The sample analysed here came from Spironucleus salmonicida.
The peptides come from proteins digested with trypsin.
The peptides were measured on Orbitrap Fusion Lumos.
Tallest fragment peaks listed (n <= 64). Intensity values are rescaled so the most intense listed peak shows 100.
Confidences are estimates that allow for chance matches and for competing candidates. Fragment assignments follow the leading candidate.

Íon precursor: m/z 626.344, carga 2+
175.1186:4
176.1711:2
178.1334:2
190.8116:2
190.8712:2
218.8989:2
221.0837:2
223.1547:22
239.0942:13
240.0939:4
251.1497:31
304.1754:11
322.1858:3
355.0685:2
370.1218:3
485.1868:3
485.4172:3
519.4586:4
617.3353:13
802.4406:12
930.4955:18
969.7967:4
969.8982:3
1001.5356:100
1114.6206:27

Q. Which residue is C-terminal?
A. It is arginine (R).

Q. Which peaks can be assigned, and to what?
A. y1 = 175.1186, y7 = 802.4406, y8 = 930.4955, y9 = 1001.5356, y10 = 1114.6206, b2 = 251.1497, b3 = 322.1858, b3-H2O = 304.1754, a2 = 223.1547, p-H2O²⁺ = 617.3353

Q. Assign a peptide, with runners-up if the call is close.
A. HLAQSEQLAVR
P(correct): 0.99